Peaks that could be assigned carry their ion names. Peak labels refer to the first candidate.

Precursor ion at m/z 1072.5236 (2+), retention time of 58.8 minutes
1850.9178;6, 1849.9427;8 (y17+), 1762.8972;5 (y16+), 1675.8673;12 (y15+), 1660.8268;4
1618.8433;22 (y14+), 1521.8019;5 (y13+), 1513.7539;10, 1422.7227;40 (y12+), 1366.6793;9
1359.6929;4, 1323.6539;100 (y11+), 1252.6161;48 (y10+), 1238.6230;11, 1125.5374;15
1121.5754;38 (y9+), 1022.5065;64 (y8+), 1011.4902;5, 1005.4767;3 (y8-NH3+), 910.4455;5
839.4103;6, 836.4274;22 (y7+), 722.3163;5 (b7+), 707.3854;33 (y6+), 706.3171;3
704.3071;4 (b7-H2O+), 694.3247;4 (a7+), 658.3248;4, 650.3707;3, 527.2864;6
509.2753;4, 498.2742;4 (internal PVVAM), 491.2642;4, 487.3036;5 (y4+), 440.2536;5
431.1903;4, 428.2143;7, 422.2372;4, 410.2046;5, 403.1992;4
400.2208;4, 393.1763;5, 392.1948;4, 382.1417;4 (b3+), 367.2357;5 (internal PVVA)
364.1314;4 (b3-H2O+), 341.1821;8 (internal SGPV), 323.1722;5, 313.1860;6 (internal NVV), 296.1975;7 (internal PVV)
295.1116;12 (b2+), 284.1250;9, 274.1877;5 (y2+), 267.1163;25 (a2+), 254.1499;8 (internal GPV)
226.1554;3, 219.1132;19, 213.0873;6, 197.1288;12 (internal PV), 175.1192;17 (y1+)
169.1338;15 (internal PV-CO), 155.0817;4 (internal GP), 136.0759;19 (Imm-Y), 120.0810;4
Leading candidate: YMSSGPVVAMVWEGYNVVR (99%)
Elemental formula: C97H146N24O27S2
Theoretical neutral mass: 2143.0231 Da
Cleavages seen: 15 of 18
Source protein: Nucleoside diphosphate kinase, mitochondrial (NME4, O00746)
Location: 100-118
Protein's organism: Homo sapiens

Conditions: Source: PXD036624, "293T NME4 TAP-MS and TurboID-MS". Derived from Homo sapiens. Proteolysis: trypsin. Instrument = Q Exactive HF; fragmentation = HCD.